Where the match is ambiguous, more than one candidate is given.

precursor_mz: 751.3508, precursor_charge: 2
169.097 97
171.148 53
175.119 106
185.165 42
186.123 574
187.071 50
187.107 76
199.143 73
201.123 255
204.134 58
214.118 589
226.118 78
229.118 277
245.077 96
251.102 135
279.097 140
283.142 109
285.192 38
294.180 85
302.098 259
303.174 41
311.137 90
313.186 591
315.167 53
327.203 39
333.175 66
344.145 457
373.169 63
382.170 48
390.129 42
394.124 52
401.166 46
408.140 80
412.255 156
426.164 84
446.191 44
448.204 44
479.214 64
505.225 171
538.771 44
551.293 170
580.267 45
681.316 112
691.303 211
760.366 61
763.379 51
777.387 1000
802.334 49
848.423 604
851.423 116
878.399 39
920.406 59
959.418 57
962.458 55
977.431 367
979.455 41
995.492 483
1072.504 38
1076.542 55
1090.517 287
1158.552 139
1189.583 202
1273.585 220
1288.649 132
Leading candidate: VEDYFAPETFQR
Match probability: 99%
Alternatives: none
Monoisotopic mass: 1500.6885 Da; Share of listed intensity explained: 40%; Backbone bonds with an ion: 8 of 11; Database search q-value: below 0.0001; Source protein: ornithine decarboxylase (speC, Q9HVQ3); Protein's organism: Pseudomonas aeruginosa; Observed mass: 1500.687 Da; Order not shown by the fragments: V1-E2, P7-E8, T9-F10
Annotated peaks: y1 175.119 | y2 303.174 | y4 551.293 | y6 777.387 | y7 848.423 | y8 995.492 | y9 1158.552 | y10 1273.585 | b2 229.118 | b3 344.145 | y6-NH3 760.366 | a2 201.123 | internal EDY-H2O 390.129 | internal EDY 408.140 | internal DYF 426.164
Probable co-eluting peptide: NVVVLGTQWGDEGK (2+, m/z 751.38): y2 204.134 | b2 214.118 | b3 313.186 | y3 333.175 | b4 412.255 | y4 448.204 | y5 505.225 | y6 691.303 | y8 920.406 | y9 977.431 | y10 1090.517 | y11 1189.583 | y12 1288.649

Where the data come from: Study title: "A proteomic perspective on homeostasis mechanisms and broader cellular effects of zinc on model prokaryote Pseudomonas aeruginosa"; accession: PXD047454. Organism: Pseudomonas aeruginosa PAO1. Sample conditions: material: cells; medium: M9 minimal medium; time: 16 h (mid-log phase). Protein digestion was performed with trypsin. The instrument was Q Exactive.